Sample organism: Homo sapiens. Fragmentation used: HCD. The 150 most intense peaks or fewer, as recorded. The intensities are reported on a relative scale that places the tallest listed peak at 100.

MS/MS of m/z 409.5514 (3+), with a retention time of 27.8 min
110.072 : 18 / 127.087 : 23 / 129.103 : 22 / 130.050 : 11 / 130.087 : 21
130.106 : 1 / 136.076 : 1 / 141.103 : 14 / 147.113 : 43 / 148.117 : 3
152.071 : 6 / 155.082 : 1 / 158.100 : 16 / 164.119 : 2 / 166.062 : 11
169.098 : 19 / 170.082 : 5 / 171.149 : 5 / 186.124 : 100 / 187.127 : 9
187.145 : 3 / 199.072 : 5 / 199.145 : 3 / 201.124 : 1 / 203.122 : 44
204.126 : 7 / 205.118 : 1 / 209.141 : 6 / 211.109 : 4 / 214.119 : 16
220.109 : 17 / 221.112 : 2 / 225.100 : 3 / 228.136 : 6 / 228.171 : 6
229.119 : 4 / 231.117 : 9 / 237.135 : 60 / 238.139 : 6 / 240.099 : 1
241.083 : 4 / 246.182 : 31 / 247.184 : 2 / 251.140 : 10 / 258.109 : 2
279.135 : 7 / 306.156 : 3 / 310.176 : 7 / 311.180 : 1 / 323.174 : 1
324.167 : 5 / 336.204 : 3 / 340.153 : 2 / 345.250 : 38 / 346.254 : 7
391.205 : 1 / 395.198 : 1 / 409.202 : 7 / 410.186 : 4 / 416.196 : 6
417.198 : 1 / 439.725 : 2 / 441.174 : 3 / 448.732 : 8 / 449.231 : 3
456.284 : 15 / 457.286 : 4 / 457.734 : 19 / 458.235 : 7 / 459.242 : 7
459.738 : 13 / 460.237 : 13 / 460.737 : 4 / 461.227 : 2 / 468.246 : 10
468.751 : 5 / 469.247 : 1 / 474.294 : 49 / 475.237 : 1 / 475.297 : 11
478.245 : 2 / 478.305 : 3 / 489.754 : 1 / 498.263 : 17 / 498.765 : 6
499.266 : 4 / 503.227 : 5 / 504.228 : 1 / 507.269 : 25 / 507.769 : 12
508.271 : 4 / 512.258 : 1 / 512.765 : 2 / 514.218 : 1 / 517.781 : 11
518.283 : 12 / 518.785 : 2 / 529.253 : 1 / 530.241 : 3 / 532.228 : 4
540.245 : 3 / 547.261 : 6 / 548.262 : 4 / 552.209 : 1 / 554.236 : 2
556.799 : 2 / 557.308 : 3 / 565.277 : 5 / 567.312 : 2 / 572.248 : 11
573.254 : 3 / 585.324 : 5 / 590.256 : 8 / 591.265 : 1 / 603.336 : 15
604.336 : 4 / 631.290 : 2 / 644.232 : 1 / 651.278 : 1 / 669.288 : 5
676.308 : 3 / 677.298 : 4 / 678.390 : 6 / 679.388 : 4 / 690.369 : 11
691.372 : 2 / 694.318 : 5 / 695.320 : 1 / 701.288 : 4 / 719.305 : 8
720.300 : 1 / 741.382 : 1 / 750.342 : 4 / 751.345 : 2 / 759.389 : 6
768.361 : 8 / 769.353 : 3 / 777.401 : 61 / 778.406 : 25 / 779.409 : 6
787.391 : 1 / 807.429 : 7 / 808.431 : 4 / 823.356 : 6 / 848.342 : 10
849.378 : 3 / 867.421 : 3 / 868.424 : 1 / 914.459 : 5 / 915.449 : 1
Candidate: NVVHSSEEVVK
ID confidence: 0.99
Formula: C52H87N15O19; Calculated monoisotopic mass: 1225.6303 Da; Precursor error: +1.7 ppm; Matched intensity: 59%; Backbone bonds with an ion: 10 of 10; Organism: Homo sapiens; Neutral mass: 1225.632 Da; Order taken from the database: none
Peaks accounted for:
ion	m/z
a2	186.124
y7	777.401
internal VH	237.135
y4	474.294
y1	147.113
y3	345.250
y2	246.182
y9(2+)	507.269
y7+i	778.406
y1-H2O	129.103
y1-NH3	130.087
y8(2+)	457.734
H immonium	110.072
y9-H2O(2+)	498.263
b2	214.119
y4-H2O	456.284
y5	603.336
y9(2+)+i	507.769
y4+i	475.297
y6	690.369
a2+i	187.127
y8-H2O(2+)	448.732
y8(2+)+i	458.235
y3+i	346.254
internal VH+i	238.139
y7+2i	779.409
y9-H2O(2+)+i	498.765
y7-H2O	759.389
internal VH-CO	209.141
y2-H2O	228.171
internal VHS	324.167
y5-H2O	585.324
internal VV-CO	171.149
y8	914.459
y5+i	604.336
y9(2+)+2i	508.271
y4-H2O+i	457.286
internal EV	229.119
y9-H2O(2+)+2i	499.266
internal EV-H2O	211.109
y8-H2O(2+)+i	449.231
internal HS	225.100
internal VVH	336.204
internal VV	199.145
internal VHS-H2O	306.156
internal HSSE	441.174
y1+i	148.117
y2+i	247.184
y6+i	691.372
y10(2+)	556.799
internal EV-CO	201.124
y1-H2O+i	130.106